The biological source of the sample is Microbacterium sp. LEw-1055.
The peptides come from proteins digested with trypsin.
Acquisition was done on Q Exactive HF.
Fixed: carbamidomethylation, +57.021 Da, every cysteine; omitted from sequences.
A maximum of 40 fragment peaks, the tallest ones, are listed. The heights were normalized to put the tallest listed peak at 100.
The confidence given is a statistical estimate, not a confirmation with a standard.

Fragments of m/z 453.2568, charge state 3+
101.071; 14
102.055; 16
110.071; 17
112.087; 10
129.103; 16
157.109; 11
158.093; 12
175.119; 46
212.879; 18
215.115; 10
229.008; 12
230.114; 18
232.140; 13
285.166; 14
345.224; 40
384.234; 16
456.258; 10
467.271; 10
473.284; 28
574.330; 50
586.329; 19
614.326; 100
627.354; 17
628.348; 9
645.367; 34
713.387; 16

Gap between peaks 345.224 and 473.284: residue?
Observed difference: 128.060. Matching residue: glutamine (Q). Residue mass: 128.059.

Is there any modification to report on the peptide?
Nope.

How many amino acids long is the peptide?
Its length is 12 residues.

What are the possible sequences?
  RQVTEVATQIGR (confidence 0.99)

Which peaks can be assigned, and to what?
b5+ 614.326, y5+ 574.330, y1+ 175.119, y3+ 345.224, y6+ 645.367, y4+ 473.284, a5+ 586.329, internal TQ 230.114, y6-H2O+ 627.354, imm(E) 102.055, b6+ 713.387, b3+ 384.234, imm(Q) 101.071, b2+ 285.166, y2+ 232.140, y1-NH3+ 158.093, y1-H2O+ 157.109, b4-H2O+ 467.271, y2-NH3+ 215.115, imm(R-NH3) 112.087, y4-NH3+ 456.258